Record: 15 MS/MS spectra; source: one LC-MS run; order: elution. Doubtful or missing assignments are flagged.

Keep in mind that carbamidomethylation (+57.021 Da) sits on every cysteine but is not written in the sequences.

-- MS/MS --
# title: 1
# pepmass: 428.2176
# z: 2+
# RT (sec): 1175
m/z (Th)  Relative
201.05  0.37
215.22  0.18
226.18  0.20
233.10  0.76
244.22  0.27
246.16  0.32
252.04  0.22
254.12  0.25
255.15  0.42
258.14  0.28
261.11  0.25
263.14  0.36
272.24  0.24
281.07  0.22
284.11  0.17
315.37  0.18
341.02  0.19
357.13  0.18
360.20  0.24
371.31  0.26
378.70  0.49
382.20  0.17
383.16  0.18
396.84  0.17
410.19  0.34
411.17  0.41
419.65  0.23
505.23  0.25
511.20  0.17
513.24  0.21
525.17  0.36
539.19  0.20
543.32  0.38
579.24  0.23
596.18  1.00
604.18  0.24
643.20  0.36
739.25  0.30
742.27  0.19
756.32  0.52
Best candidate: no peptide assigned
Neutral mass: 854.421 Da

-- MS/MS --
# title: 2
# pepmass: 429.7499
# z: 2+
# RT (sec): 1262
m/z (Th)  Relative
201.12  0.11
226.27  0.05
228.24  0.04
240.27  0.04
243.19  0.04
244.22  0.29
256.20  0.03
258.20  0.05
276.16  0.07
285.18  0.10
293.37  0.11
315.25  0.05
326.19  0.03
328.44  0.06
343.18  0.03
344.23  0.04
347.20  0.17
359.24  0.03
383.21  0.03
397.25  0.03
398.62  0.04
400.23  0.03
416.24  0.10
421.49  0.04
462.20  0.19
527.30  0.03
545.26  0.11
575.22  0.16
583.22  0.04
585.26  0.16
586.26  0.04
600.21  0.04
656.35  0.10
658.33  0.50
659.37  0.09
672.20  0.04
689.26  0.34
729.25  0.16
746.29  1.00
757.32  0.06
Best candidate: TVIETAPK
Confidence: 0.98
Elemental formula: C38H67N9O13 | Intensity explained: 27% | Neutral mass: 857.485 Da
Assignments:
244.22	y2
315.25	y3
416.24	y4
545.26	y5
658.33	y6
201.12	b2
659.37	y6 13C

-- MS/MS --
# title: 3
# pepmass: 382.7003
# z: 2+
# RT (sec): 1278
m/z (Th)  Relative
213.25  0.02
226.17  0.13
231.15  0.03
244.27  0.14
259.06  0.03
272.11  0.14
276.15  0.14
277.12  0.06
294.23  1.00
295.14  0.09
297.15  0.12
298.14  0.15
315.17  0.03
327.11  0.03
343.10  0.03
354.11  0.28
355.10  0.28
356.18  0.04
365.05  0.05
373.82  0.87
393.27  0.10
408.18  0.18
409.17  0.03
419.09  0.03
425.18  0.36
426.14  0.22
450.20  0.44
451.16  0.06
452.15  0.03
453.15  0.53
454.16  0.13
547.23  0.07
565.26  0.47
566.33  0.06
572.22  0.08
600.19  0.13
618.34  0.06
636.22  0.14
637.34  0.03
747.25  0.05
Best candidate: QADGVFK
Confidence: 0.98
Elemental formula: C34H53N9O11 | Intensity explained: 72% | Neutral mass: 763.386 Da
Assignments:
294.23	y2
393.27	y3
450.20	y4
565.26	y5
636.22	y6
315.17	b3
276.15	y2-H2O
547.23	y5-H2O
297.15	b3-H2O
298.14	b3-NH3
354.11	b4-H2O
355.10	b4-NH3
453.15	b5-H2O
600.19	b6-H2O
373.82	prec-H2O++
356.18	b4-NH3 13C
451.16	y4 13C
566.33	y5 13C
637.34	y6 13C

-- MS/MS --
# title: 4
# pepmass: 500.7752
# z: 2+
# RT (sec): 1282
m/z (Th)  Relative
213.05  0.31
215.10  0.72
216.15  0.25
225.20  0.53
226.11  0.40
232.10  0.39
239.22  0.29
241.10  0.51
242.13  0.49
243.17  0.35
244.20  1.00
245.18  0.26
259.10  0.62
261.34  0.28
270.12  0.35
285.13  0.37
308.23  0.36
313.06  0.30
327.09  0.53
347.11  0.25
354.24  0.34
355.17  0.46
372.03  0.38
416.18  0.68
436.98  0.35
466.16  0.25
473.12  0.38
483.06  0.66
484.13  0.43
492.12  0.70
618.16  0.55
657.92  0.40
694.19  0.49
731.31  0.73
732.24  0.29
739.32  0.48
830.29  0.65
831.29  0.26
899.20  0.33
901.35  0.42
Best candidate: VAVLNDQNK
Confidence: 0.80
Next best: another sequence or form (0.20)
Neutral mass: 999.536 Da
Assignments:
261.34	y2
618.16	y5
731.31	y6
830.29	y7
901.35	y8
270.12	b3
732.24	y6 13C
831.29	y7 13C

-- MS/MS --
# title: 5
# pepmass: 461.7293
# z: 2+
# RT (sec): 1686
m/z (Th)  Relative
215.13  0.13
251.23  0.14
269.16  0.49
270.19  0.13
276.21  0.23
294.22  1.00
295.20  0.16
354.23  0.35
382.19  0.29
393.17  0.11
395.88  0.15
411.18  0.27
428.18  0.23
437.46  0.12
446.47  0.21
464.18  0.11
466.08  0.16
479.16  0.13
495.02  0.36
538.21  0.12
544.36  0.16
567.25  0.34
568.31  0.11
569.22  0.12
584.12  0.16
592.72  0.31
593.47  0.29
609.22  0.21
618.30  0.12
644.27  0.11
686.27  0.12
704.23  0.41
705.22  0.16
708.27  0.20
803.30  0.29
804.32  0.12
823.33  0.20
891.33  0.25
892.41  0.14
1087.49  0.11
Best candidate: VDVAFDEK
Confidence: 0.80
Next best: another sequence or form (0.20)
Neutral mass: 921.444 Da
Assignments:
276.21	y2
538.21	y4
609.22	y5
708.27	y6
823.33	y7
215.13	b2

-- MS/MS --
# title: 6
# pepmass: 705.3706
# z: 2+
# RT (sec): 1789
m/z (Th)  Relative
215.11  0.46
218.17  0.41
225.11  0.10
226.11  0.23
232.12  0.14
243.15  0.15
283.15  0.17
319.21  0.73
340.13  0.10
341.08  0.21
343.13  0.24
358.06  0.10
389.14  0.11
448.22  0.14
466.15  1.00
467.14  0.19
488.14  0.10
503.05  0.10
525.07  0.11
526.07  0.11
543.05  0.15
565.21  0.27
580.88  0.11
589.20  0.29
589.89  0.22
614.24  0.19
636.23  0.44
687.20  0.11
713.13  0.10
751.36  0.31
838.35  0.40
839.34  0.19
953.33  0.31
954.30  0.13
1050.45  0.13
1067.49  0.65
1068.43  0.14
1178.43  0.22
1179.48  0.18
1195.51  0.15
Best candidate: no confident match
Neutral mass: 1408.727 Da

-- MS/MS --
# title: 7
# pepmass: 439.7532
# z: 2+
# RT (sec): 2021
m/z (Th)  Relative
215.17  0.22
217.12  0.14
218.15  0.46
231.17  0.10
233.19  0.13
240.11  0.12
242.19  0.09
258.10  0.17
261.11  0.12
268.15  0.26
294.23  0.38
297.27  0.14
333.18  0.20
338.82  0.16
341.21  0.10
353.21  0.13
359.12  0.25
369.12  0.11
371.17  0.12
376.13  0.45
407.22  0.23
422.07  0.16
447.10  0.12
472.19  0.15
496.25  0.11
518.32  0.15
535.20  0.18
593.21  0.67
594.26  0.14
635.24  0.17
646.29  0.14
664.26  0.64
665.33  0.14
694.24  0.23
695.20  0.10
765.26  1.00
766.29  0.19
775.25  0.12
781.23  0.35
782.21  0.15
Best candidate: LTEQLFK
Confidence: 0.90
Elemental formula: C41H67N9O12 | Intensity explained: 39% | Neutral mass: 877.492 Da
Assignments:
294.23	y2
407.22	y3
535.20	y4
268.15	y4++
664.26	y5
765.26	y6
215.17	b2
472.19	b4
646.29	y5-H2O
665.33	y5 13C
766.29	y6 13C

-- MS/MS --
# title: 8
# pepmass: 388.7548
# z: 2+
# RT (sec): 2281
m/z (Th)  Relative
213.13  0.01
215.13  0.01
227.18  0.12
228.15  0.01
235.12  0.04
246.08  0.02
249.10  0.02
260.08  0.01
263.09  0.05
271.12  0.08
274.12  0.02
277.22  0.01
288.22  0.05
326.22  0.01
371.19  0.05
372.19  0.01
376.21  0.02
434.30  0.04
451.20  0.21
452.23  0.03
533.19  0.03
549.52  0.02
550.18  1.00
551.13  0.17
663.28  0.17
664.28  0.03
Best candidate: unknown
Neutral mass: 775.495 Da

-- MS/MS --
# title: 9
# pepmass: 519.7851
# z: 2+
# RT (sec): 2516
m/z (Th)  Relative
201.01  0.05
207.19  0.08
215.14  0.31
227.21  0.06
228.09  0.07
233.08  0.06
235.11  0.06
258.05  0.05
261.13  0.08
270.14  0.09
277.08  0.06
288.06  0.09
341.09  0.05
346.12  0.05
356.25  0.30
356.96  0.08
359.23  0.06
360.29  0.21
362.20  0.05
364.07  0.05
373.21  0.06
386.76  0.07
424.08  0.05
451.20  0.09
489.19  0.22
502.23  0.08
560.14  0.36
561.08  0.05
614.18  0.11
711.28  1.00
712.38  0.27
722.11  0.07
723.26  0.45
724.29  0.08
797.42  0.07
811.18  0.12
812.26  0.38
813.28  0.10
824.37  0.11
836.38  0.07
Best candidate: DVIPYYIR
Confidence: 0.85
Next best: another sequence or form (0.15)
Elemental formula: C50H75N11O13 | Intensity explained: 43% | Neutral mass: 1037.556 Da
Assignments:
288.06	y2
451.20	y3
614.18	y4
711.28	y5
356.25	y5++
824.37	y6
215.14	b2
270.14	y2-H2O
836.38	a7
712.38	y5 13C

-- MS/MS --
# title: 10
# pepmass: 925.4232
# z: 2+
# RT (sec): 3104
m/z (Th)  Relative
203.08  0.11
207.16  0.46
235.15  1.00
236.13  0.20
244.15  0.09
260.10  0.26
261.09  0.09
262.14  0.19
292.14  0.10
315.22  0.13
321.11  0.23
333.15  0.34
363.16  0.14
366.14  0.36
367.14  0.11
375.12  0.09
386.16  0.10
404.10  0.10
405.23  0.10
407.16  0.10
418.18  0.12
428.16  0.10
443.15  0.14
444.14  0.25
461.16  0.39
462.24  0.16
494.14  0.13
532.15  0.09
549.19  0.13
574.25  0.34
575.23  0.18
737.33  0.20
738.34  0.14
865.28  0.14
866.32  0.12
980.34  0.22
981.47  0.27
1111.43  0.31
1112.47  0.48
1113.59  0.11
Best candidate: no confident match
Neutral mass: 1848.832 Da

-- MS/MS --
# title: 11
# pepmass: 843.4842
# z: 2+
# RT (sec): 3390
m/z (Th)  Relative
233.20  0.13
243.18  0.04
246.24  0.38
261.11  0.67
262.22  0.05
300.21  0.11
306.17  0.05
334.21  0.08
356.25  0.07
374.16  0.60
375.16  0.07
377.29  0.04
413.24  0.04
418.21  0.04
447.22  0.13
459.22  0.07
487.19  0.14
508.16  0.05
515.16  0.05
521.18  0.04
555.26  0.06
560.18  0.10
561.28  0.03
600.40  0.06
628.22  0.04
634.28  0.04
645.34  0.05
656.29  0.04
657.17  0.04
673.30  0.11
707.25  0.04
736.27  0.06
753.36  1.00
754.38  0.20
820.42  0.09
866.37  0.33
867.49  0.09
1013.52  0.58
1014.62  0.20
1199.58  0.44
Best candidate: unknown
Neutral mass: 1684.954 Da

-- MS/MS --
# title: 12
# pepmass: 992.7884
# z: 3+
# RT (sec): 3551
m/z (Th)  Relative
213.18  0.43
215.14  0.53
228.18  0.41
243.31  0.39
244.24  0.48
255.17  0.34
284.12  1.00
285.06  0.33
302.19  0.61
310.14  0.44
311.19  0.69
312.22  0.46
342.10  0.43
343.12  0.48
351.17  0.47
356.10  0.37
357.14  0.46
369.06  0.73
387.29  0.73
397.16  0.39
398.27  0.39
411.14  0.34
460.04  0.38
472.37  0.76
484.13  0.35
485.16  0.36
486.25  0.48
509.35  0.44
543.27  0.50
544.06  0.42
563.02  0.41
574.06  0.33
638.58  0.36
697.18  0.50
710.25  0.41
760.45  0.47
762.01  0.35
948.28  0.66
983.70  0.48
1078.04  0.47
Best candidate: not identified
Neutral mass: 2975.343 Da

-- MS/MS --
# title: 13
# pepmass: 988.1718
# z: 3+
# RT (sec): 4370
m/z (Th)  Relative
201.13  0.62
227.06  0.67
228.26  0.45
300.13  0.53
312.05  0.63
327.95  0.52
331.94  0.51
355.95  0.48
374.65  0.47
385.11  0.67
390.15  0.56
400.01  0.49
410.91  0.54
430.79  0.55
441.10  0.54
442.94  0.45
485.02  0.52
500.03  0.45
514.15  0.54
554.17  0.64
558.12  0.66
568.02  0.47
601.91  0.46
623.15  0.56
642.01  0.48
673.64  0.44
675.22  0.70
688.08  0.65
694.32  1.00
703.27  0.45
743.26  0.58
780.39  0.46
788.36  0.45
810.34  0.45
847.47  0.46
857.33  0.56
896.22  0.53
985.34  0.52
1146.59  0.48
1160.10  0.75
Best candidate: not identified
Neutral mass: 2961.494 Da

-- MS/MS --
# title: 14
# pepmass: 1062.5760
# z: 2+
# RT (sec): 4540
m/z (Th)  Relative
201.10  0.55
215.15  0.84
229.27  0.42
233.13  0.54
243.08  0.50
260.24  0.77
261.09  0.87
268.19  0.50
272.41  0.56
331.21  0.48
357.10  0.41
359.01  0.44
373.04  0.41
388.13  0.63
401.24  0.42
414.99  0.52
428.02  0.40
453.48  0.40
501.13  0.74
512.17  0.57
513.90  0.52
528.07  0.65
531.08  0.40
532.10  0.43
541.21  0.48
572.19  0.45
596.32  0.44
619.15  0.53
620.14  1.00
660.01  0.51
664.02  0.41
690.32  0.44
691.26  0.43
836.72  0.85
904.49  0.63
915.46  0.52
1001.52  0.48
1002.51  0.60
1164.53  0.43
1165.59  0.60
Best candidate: no confident match
Neutral mass: 2123.137 Da

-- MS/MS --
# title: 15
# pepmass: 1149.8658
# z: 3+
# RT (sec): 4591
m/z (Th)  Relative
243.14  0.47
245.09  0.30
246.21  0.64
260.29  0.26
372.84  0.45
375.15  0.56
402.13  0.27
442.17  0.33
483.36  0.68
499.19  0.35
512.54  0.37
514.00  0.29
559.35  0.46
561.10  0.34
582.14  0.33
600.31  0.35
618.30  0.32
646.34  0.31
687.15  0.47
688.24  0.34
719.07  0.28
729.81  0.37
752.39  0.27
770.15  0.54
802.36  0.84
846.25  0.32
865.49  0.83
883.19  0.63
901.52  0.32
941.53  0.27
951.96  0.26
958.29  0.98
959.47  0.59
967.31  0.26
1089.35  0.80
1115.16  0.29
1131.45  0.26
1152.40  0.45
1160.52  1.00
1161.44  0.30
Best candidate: MMGYDDEVSLEMEDLTMSPEAGIRTSVEALK
Confidence: 0.90
Next best: YGFDAETCAVLTSIDEQSADIAMGVDQALEAR isolated at M+1 (0.05)
More than one sequence is compatible with the scan.
Elemental formula: C144H235N35O54S4 | Intensity explained: 20% | Neutral mass: 3446.576 Da
Assignments (best match):
260.29	y2
559.35	y5
646.34	y6
1089.35	y20++
483.36	b4
941.53	b8
1152.40	b20++
245.09	b2-H2O

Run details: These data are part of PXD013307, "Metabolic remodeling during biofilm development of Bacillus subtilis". The origin of the sample is Bacillus subtilis subsp. subtilis NCIB 3610 = ATCC 6051 = DSM 10. The proteins underwent trypsin digestion. MS/MS fragmentation: HCD. Low-resolution MS/MS; allow 0.5 m/z on fragment masses.